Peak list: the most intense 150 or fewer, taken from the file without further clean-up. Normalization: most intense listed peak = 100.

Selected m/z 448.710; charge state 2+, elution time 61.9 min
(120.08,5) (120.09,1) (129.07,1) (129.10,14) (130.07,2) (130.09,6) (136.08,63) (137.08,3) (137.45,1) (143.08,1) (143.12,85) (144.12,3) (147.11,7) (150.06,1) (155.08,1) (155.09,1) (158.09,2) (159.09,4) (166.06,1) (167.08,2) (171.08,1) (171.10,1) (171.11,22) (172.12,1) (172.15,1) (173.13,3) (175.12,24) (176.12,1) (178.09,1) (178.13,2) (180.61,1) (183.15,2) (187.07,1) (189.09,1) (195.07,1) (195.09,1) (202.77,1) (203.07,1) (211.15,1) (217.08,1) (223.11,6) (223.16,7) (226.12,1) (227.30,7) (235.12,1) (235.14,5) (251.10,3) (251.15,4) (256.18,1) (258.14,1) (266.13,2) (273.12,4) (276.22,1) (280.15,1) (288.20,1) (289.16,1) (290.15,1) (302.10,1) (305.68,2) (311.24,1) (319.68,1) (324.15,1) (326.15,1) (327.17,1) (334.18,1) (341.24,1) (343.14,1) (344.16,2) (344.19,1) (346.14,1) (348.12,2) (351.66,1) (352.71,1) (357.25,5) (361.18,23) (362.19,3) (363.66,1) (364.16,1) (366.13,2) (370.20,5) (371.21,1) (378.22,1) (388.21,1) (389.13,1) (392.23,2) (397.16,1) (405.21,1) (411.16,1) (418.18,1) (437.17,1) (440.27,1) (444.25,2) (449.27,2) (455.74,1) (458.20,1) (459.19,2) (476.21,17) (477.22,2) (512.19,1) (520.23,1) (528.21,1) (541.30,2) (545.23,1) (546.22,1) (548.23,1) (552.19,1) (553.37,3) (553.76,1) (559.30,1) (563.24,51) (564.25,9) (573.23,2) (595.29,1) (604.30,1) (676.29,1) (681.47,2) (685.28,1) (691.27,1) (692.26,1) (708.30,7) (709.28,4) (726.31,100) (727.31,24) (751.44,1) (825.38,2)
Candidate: AVYSDADR
How sure: 99%
Mods: none; Elemental formula: C37H57N11O15; Share of listed intensity explained: 76%; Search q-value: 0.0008; Residues the ladder does not order: none
Peaks accounted for: 136.08 Imm-Y; 137.08 Imm-Y M+1; 143.12 a2; 144.12 a2 M+1; 158.09 y1-NH3; 171.11 b2; 172.12 b2 M+1; 175.12 y1; 176.12 y1 M+1; 187.07 internal-DA; 203.07 internal-SD; 223.11 internal-YS-CO; 251.10 internal-YS; 273.12 y2-NH3; 290.15 y2; 302.10 internal-DAD; 334.18 b3; 344.16 y3-NH3; 348.12 internal-YSD-H2O; 361.18 y3; 362.19 y3 M+1; 363.66 y6^2; 364.16 y6^2 M+1; 366.13 internal-YSD; 389.13 internal-SDAD; 437.17 internal-YSDA; 458.20 y4-H2O; 459.19 y4-NH3; 476.21 y4; 477.22 y4 M+1; 545.23 y5-H2O; 546.22 y5-NH3; 563.24 y5; 564.25 y5 M+1; 708.30 y6-H2O; 709.28 y6-NH3; 726.31 y6; 727.31 y6 M+1; 825.38 y7

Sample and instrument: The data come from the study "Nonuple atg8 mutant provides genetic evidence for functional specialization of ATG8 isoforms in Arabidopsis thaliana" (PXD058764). The sample under study is from Arabidopsis thaliana. Sample conditions: strain: Col-0; material: seedlings, 7-day-old; extract: streptavidin pull-down of biotinylated proteins, on-bead trypsin digest. Proteins were digested with trypsin. Mass spectrometer: Orbitrap Exploris 480. Fragmentation method: HCD.